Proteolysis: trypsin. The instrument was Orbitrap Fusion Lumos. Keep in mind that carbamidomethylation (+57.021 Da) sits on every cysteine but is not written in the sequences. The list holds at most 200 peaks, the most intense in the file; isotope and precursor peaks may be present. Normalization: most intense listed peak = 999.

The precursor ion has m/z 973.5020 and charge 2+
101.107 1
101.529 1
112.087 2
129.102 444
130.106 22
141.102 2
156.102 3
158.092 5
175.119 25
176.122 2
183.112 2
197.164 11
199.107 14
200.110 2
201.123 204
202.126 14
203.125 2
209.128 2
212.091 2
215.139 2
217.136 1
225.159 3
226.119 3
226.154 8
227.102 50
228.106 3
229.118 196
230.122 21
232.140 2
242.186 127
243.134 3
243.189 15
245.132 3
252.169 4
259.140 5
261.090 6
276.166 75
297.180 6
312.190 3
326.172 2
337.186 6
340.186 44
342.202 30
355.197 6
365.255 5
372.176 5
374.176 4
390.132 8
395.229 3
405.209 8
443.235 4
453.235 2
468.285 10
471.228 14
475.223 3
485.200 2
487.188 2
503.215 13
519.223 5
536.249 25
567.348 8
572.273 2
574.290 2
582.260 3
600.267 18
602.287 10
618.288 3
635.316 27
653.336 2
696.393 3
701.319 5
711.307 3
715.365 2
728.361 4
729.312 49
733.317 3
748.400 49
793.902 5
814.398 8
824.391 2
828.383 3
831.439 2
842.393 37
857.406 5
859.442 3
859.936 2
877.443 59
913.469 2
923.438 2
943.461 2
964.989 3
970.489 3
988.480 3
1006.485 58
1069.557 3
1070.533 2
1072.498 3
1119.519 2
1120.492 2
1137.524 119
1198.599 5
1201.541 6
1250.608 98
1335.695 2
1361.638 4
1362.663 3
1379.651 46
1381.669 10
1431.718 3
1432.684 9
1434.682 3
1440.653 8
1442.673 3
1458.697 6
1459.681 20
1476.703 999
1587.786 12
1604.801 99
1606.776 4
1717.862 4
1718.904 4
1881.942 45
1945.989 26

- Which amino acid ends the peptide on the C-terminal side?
  R = arginine.

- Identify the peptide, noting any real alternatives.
  DILKPEIMEEIVMETR, 0.99

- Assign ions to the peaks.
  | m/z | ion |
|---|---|
| 101.107 | K immonium |
| 112.087 | R-NH3 immonium |
| 158.092 | y1-NH3 |
| 175.119 | y1 |
| 176.122 | y1 isotope |
| 199.107 | int. PE-CO |
| 200.110 | int. PE-CO isotope |
| 201.123 | a2 |
| 202.126 | a2 isotope |
| 215.139 | int. EI-CO |
| 217.136 | int. IM-CO |
| 226.154 | int. KP |
| 227.102 | int. PE |
| 228.106 | int. PE isotope |
| 229.118 | b2 |
| 230.122 | b2 isotope |
| 242.186 | int. LK |
| 243.134 | int. EI |
| 243.189 | int. LK isotope |
| 245.132 | int. IM |
| 259.140 | y2-NH3 |
| 261.090 | int. ME |
| 276.166 | y2 |
| 337.186 | int. KPE-H2O |
| 340.186 | int. PEI |
| 342.202 | b3 |
| 355.197 | int. KPE |
| 372.176 | int. EEI |
| 374.176 | int. EIM |
| 390.132 | int. MEE |
| 405.209 | y3 |
| 471.228 | int. PEIM |
| 503.215 | int. EIME |
| 519.223 | y4-NH3 |
| 536.249 | y4 |
| 567.348 | b5 |
| 600.267 | int. PEIME |
| 618.288 | y5-NH3 |
| 635.316 | y5 |
| 696.393 | b6 |
| 729.312 | int. PEIMEE |
| 748.400 | y6 |
| 793.902 | y13-H2O 2+ |
| 859.442 | y14 2+ |
| 859.936 | y14 2+ isotope |
| 877.443 | y7 |
| 964.989 | precursor-NH3 2+ |
| 988.480 | y8-H2O |
| 1006.485 | y8 |
| 1069.557 | b9 |
| 1119.519 | y9-H2O |
| 1120.492 | y9-NH3 |
| 1137.524 | y9 |
| 1198.599 | b10 |
| 1250.608 | y10 |
| 1361.638 | y11-H2O |
| 1379.651 | y11 |
| 1458.697 | y12-H2O |
| 1459.681 | y12-NH3 |
| 1476.703 | y12 |
| 1587.786 | y13-NH3 |
| 1604.801 | y13 |
| 1945.989 | precursor |

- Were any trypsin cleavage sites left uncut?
  None.

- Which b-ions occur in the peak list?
  b2, b3, b5, b6, b9 and b10.

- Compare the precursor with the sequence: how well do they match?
  Compared with the calculated m/z (973.5023), the error amounts to -0.3 ppm.

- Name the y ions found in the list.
  y1, y2, y3, y4, y5, y6, y7, y8, y9, y10, y11, y12, y13 and y14.